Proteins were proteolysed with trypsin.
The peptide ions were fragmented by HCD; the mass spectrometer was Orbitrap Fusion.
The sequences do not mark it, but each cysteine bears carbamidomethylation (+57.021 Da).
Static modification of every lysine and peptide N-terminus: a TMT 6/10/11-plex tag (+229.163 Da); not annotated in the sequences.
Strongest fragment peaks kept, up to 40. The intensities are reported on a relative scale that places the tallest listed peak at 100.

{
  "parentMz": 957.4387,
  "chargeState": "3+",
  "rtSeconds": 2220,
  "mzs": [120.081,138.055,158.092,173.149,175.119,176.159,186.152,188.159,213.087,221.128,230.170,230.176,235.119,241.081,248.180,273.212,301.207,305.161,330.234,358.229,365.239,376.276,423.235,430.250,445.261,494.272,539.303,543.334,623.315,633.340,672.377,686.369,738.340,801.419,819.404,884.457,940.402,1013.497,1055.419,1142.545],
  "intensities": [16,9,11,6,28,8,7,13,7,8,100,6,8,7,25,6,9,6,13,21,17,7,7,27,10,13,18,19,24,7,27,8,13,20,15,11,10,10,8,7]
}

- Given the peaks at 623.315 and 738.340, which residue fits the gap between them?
  Between the peaks lies a gap of 115.025, matching aspartate (D), for which the residue mass is 115.027.

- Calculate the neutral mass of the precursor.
  2869.294 Da. Working: subtract the proton mass 1.00728 from the m/z, then multiply by 3.

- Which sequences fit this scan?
  QSTSADFKDFDDDSDDEATFR 0.99

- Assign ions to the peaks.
  120.081	imm F
158.092	y1-NH3
175.119	y1
230.170	intact tag
305.161	y2-NH3
330.234	a1
358.229	b1
423.235	y3
445.261	b2
494.272	y4
623.315	y5
633.340	b4
686.369	b5-H2O
738.340	y6
819.404	b6
940.402	y8
1055.419	y9